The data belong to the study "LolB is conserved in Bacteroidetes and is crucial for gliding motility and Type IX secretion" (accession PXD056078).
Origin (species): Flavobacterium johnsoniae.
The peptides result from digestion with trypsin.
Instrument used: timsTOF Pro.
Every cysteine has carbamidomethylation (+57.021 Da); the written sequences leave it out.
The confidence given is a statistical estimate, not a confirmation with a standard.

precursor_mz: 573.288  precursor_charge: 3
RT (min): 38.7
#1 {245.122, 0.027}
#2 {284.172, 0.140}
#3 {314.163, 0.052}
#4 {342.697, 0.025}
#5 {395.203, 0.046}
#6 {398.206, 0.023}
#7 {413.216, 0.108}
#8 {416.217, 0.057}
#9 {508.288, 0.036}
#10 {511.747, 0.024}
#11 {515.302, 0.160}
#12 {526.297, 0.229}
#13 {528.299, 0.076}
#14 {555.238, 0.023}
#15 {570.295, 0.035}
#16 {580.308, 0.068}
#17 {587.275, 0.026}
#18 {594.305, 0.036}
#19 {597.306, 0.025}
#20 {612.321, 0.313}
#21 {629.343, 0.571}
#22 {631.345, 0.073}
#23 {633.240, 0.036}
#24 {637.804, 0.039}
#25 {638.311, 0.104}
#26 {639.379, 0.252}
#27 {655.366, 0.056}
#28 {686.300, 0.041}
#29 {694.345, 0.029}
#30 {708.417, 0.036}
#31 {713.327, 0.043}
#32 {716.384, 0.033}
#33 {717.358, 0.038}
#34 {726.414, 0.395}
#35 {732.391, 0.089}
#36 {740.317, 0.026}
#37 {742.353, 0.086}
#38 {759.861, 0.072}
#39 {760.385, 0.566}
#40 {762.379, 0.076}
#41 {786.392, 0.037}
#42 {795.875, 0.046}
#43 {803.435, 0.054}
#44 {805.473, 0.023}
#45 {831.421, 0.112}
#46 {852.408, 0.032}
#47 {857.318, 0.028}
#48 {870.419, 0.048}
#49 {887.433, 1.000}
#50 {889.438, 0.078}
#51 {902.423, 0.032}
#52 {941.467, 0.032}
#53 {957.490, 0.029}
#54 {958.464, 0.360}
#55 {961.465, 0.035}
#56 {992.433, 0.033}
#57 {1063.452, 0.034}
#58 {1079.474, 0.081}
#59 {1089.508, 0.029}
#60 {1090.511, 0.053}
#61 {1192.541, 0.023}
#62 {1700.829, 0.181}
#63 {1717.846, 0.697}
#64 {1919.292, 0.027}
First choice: unidentified
Precursor neutral mass: 1716.842 Da